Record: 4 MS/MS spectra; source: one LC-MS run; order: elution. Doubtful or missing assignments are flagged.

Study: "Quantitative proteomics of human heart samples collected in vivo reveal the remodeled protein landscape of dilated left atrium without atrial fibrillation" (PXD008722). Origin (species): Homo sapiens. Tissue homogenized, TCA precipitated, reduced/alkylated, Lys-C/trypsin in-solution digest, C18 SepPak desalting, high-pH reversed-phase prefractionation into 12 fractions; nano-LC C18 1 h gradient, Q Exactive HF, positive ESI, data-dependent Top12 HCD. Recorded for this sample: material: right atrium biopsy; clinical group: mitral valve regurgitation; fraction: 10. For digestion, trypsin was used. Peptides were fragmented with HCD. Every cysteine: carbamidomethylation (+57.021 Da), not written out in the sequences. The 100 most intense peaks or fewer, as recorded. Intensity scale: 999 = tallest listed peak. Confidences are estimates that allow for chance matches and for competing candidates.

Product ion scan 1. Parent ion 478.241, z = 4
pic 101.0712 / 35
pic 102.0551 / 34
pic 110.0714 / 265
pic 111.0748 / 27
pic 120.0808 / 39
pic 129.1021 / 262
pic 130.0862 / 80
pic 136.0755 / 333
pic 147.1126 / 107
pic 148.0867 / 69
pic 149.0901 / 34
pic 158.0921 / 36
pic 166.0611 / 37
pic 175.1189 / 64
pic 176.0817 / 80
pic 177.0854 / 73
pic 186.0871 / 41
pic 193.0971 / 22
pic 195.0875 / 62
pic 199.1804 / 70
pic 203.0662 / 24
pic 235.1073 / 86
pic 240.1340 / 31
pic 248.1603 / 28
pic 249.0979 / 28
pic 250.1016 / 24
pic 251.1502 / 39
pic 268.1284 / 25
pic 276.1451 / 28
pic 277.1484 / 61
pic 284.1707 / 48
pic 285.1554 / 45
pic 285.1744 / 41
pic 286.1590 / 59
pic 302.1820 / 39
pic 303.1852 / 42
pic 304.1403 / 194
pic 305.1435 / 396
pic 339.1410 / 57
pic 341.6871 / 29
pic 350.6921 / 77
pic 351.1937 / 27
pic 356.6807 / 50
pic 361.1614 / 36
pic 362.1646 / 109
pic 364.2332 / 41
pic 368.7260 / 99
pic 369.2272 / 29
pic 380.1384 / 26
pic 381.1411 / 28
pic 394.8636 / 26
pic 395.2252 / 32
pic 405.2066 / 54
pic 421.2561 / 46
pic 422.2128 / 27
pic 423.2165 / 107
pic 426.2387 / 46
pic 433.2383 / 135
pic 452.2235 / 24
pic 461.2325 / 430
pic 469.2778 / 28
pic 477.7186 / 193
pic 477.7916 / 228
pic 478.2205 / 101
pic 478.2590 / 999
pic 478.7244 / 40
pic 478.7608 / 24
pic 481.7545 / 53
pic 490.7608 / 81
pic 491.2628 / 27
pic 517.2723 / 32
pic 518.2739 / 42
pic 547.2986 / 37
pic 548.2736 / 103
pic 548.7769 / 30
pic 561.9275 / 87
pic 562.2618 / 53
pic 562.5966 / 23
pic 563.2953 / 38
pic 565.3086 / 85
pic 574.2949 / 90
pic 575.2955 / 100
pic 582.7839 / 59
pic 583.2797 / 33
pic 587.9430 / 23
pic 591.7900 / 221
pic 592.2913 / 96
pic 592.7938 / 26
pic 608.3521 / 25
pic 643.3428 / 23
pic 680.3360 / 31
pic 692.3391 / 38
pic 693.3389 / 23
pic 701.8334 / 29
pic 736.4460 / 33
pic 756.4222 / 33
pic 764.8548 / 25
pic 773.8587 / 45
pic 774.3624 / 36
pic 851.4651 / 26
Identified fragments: 147.1126 y1, 248.1603 y2, 395.2252 y3, 608.3521 y5, 736.4460 y6, 368.7260 y6++, 851.4651 y7, 426.2387 y7++, 490.7608 y8++, 548.2736 y9++, 591.7900 y10++, 394.8636 y10+++, 701.8334 y12++, 773.8587 y14++, 561.9275 y15+++, 364.2332 b3, 421.2561 b4, 565.3086 b6, 129.1021 y1-H2O, 130.0862 y1-NH3, 481.7545 y8-H2O++, 582.7839 y10-H2O++, 764.8548 y14-H2O++, 547.2986 b6-H2O, 199.1804 a2, 339.1410 internal HGSG, 102.0551 E immonium, 110.0714 H immonium, 120.0808 F immonium, 136.0755 Y immonium, 111.0748 H immonium M+1, 369.2272 y6++ M+1, 491.2628 y8++ M+1, 548.7769 y9++ M+1, 562.2618 y15+++ M+1, 562.5966 y15+++ M+2, 592.2913 y10++ M+1, 592.7938 y10++ M+2, 774.3624 y14++ M+1
ID: IIHGSGYSDEDKRGFTK
Probability: 98%

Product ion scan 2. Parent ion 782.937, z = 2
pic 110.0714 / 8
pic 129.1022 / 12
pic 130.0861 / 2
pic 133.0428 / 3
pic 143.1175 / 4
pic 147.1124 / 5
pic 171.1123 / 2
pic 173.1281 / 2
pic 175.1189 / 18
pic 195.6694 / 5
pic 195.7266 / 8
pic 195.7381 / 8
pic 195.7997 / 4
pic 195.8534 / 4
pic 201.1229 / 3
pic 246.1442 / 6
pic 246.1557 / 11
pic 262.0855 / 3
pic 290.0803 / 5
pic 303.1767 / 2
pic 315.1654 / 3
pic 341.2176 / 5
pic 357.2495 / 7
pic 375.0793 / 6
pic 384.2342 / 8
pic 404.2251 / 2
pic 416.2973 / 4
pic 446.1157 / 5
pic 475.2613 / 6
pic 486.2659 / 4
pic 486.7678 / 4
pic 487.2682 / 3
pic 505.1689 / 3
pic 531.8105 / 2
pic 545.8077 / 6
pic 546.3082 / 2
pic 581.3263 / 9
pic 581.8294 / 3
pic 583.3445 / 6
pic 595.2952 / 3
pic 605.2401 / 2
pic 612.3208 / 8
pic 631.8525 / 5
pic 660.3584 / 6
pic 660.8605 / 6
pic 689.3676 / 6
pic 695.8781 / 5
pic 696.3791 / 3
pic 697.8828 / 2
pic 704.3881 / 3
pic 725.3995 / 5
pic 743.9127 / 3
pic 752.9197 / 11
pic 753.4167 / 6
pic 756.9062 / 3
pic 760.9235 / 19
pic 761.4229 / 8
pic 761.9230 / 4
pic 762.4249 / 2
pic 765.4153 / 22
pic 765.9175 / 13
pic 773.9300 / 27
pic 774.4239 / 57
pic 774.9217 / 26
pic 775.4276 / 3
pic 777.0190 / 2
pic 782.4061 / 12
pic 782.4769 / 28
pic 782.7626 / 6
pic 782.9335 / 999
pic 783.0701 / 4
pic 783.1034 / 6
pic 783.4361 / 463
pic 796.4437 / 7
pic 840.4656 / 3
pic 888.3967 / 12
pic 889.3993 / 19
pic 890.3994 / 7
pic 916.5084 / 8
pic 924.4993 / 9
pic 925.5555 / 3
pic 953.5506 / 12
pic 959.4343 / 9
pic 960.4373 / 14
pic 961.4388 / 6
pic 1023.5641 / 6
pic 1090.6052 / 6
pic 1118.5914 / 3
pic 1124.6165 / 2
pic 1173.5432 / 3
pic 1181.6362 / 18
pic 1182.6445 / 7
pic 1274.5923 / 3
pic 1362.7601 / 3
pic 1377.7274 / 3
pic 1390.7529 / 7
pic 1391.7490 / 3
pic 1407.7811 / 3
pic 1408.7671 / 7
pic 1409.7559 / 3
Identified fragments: 175.1189 y1, 246.1557 y2, 303.1767 y3, 404.2251 y4, 475.2613 y5, 612.3208 y6, 725.3995 y7, 796.4437 y8, 924.4993 y9, 1023.5641 y10, 1124.6165 y11, 1181.6362 y12, 697.8828 y14++, 171.1123 b2, 384.2342 b4, 840.4656 b9, 953.5506 b10, 1090.6052 b11, 545.8077 b11++, 581.3263 b12++, 631.8525 b13++, 660.3584 b14++, 1390.7529 b15, 695.8781 b15++, 595.2952 y6-NH3, 660.8605 y13-NH3++, 1377.7274 y14-NH3, 689.3676 y14-NH3++, 143.1175 a2, 925.5555 a10, 1362.7601 a15, 773.9300 precursor-H2O++, 774.4239 precursor-NH3++, 782.9335 precursor++, 173.1281 internal TV-CO, 201.1229 internal TV, 110.0714 H immonium, 546.3082 b11++ M+1, 581.8294 b12++ M+1, 696.3791 b15++ M+1, 774.9217 precursor-NH3++ M+1, 775.4276 precursor-NH3++ M+2, 783.4361 precursor++ M+1, 1182.6445 y12 M+1, 1391.7490 b15 M+1
ID: GIGRGTVQALHATGAR
Probability: 99%

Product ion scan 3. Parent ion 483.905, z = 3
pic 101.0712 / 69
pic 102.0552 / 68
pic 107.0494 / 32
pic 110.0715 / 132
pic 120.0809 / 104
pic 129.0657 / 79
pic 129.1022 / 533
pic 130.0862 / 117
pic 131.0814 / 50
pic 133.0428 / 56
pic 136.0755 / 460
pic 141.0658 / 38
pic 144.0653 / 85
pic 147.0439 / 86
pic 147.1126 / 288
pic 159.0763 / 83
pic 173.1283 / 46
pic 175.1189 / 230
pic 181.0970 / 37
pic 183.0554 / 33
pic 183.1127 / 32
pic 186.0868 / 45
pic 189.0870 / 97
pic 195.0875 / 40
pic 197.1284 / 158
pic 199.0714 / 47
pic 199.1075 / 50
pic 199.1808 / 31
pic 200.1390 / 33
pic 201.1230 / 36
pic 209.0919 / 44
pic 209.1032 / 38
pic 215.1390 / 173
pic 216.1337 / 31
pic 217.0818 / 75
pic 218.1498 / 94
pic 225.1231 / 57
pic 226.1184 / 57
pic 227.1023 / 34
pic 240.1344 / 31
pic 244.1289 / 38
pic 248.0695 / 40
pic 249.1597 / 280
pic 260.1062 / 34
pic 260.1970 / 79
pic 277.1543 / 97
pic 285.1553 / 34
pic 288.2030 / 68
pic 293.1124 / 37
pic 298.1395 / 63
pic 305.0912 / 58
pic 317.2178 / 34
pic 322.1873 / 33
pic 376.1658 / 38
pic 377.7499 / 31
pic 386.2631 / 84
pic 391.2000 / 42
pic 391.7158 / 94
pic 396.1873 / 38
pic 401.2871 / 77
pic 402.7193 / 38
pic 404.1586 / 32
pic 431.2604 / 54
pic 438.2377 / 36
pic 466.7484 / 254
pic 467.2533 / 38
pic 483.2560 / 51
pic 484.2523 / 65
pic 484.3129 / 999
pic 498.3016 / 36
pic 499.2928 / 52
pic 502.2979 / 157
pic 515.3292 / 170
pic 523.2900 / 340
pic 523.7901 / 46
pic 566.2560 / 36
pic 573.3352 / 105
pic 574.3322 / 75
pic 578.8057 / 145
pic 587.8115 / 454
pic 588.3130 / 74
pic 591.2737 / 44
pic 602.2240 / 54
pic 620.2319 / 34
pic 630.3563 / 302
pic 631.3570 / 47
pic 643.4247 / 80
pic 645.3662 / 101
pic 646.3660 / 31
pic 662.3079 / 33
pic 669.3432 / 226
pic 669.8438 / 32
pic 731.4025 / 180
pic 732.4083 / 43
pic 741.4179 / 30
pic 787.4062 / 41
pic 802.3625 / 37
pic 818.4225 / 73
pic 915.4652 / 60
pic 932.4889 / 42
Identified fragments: 147.1126 y1, 218.1498 y2, 317.2178 y3, 431.2604 y4, 216.1337 y4++, 502.2979 y5, 573.3352 y6, 630.3563 y7, 731.4025 y8, 217.0818 b2, 620.2319 b6, 129.1022 y1-H2O, 130.0862 y1-NH3, 200.1390 y2-H2O, 201.1230 y2-NH3, 199.0714 b2-H2O, 298.1395 b3-H2O, 602.2240 b6-H2O, 189.0870 a2, 226.1184 internal SGV-H2O, 244.1289 internal SGV, 285.1553 internal ANV, 305.0912 internal CSG, 404.1586 internal VCSG, 133.0428 C(cam) immonium, 631.3570 y7 M+1, 732.4083 y8 M+1
ID: DTVCSGVTGAANVAK
Probability: 99%

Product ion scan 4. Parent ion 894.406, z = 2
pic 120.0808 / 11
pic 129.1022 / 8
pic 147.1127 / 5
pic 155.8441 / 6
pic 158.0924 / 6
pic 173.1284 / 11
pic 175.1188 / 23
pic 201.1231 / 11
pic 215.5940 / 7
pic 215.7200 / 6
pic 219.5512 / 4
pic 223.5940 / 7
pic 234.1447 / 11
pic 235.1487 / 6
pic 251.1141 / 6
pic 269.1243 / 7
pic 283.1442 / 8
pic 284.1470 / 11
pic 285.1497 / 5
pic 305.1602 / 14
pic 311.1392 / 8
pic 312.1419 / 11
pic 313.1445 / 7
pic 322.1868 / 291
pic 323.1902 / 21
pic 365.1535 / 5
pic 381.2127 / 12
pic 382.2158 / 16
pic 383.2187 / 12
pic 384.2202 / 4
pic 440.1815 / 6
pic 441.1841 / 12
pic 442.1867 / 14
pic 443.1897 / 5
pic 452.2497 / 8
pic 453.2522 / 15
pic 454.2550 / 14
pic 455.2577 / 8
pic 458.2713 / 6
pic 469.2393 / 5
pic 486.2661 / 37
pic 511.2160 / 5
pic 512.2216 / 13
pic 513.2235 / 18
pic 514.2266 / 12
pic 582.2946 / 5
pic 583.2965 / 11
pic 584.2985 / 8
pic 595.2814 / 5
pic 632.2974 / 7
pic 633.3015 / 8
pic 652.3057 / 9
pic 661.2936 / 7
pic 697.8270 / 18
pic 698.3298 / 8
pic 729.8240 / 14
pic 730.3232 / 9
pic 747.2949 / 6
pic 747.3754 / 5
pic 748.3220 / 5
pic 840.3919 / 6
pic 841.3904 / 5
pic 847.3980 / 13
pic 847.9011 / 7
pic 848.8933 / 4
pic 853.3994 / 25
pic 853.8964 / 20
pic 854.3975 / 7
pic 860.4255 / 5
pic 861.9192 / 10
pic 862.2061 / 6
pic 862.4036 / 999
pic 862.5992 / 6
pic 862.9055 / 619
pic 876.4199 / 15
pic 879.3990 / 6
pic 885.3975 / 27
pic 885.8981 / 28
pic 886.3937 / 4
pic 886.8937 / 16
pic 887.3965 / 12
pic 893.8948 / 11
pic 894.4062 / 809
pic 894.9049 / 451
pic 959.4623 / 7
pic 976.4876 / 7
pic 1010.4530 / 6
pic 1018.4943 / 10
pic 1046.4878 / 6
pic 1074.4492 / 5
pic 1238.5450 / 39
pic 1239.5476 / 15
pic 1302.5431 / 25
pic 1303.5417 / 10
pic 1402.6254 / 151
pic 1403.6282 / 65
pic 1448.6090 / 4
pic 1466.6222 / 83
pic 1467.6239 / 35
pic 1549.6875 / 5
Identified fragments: 175.1188 y1, 322.1868 y2, 595.2814 y5, 1074.4492 y10, 1302.5431 y12, 729.8240 y13++, 201.1231 b2, 486.2661 b4, 959.4623 b9, 1046.4878 b10, 1466.6222 b14, 158.0924 y1-NH3, 305.1602 y2-NH3, 442.1867 y8-NH3++, 1010.4530 y10-CH4SO, 1238.5450 y12-CH4SO, 697.8270 y13-CH4SO++, 469.2393 b4-NH3, 1402.6254 b14-CH4SO, 1448.6090 b14-H2O, 1549.6875 b15-CH4SO, 173.1284 a2, 458.2713 a4, 1018.4943 a10, 862.4036 precursor-CH4SO++, 885.3975 precursor-H2O++, 894.4062 precursor++, 120.0808 F immonium, 323.1902 y2 M+1, 698.3298 y13-CH4SO++ M+1, 730.3232 y13++ M+1, 862.9055 precursor-CH4SO++ M+1, 885.8981 precursor-H2O++ M+1, 886.3937 precursor-H2O++ M+2, 894.9049 precursor++ M+1, 1239.5476 y12-CH4SO M+1, 1303.5417 y12 M+1, 1403.6282 b14-CH4SO M+1, 1467.6239 b14 M+1
ID: SLERPMSSASM(+15.99)ASDFR
Probability: 50%
Also possible: SLERPM(+15.99)SSASMASDFR (confidence 40%)